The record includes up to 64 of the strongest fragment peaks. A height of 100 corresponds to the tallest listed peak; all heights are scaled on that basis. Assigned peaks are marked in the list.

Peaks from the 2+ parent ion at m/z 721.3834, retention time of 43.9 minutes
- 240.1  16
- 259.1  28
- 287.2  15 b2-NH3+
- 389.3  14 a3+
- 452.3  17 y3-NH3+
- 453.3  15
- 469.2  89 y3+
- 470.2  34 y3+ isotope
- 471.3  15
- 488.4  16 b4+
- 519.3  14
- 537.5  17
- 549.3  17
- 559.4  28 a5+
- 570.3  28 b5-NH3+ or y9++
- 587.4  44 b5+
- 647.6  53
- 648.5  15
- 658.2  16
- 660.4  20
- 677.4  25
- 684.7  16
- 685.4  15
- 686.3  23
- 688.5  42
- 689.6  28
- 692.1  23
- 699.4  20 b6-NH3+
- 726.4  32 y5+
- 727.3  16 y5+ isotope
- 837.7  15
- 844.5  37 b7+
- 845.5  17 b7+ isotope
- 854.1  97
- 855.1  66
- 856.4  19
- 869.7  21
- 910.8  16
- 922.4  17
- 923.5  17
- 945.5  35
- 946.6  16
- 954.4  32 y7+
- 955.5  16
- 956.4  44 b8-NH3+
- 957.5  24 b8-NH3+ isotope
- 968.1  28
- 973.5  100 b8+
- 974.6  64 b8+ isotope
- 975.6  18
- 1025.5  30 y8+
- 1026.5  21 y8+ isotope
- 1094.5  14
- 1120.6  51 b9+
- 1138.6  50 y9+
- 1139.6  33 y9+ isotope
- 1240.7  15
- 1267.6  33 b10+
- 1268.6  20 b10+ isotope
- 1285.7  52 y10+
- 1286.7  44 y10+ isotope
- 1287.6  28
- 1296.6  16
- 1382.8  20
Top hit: RFIAVEQEFFR [0.99]
Modifications: none; Formula: C68H100N18O17; Monoisotopic mass: 1440.7514 Da; Error: +0.6 ppm; Explained intensity: 54%; Bond coverage: 10 of 10; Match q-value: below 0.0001; Species: Homo sapiens; Precursor neutral mass: 1440.752 Da; Order taken from the database: none

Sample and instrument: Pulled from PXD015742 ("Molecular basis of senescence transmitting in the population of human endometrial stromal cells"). The sample was sourced from Homo sapiens. Sample conditions: strain: endometrial stromal cells from menstrual blood; material: conditioned medium (secretome); treatment: sublethal H2O2 oxidative stress (senescent); time: 7 days after oxidative stress; medium: serum-free DMEM/F12, 16 h conditioning. Digestion of the proteins employed trypsin. Tandem mass spectra were obtained on LTQ Orbitrap Velos. Low-resolution MS/MS; allow 0.5 m/z on fragment masses.